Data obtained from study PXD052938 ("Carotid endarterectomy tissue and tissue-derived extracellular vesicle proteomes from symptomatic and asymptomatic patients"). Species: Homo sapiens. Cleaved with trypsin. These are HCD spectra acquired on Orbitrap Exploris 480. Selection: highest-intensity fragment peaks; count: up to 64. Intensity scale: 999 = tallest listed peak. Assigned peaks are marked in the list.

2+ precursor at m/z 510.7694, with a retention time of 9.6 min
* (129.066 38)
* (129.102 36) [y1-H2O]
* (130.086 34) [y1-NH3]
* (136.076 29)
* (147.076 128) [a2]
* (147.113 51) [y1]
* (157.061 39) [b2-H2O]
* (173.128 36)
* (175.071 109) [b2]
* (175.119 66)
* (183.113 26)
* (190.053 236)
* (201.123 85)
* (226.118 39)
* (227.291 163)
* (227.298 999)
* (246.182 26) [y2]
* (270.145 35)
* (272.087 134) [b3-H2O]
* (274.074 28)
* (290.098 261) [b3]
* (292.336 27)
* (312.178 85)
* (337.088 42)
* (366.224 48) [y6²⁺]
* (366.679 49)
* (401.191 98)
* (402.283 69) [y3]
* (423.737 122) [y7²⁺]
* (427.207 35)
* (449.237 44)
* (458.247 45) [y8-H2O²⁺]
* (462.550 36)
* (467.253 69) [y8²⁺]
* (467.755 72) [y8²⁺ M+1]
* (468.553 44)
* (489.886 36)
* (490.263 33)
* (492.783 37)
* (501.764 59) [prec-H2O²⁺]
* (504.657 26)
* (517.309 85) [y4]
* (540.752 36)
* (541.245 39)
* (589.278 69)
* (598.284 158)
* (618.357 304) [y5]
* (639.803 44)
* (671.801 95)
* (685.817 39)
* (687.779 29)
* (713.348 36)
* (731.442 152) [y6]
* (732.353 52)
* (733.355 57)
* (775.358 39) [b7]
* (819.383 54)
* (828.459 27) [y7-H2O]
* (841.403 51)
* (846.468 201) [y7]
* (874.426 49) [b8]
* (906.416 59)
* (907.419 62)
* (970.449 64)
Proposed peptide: SSDLTDRVK (0.99)
Mods: none | Theoretical neutral mass: 1019.5247 Da | Error: -0.5 ppm | Intensity explained: 39% | Source protein: Aquaporin-1 (AQP1, P29972) | Position in protein: 235-243 | Taxon: Homo sapiens | Order taken from the database: none